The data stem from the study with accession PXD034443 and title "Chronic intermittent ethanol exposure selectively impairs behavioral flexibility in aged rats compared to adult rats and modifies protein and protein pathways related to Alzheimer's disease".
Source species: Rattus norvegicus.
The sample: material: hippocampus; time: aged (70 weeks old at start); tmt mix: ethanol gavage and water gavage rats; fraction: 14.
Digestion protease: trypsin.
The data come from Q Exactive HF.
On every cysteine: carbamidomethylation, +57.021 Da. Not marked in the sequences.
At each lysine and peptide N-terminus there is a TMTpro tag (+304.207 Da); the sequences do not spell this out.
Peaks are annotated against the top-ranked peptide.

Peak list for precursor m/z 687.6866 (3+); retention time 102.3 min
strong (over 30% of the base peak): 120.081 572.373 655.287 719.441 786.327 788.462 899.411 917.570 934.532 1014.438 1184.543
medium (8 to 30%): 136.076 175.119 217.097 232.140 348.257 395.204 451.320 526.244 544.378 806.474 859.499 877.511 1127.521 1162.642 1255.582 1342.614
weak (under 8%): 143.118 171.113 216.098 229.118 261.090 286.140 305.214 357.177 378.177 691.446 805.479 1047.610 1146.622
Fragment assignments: y(1) = 175.119, y(2) = 232.140, y(3) = 395.204, y(4) = 526.244, y(5) = 655.287, y(6) = 786.327, y(7) = 899.411, y(8) = 1014.438, y(9) = 1127.521, y(10) = 1184.543, y(11) = 1255.582, y(12) = 1342.614, b(3) = 572.373, b(4) = 719.441, b(5) = 806.474, b(6) = 877.511, b(7) = 934.532, b(8) = 1047.610, b(9) = 1162.642, y(3)-17 = 378.177, b(5)-18 = 788.462, b(6)-18 = 859.499, a(3) = 544.378, a(4) = 691.446, internal-GI-28 = 143.118, internal-GI = 171.113, internal-SAG = 216.098, internal-LD = 229.118, internal-ME = 261.090, internal-GLD = 286.140, internal-AGLD = 357.177, imm(F) = 120.081, imm(Y) = 136.076, intact tag = 305.214
Interpretation: PGIFSAGLDLMEMYGR
Assignment confidence: 99%
PTMs: only the fixed ones | Mass error: -0.8 ppm | Backbone bonds with an ion: 13 of 15 | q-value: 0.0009 | From protein: Enoyl-CoA delta isomerase 1, mitochondrial (Eci1, P23965) | Protein positions: 88-103 | Organism: Rattus norvegicus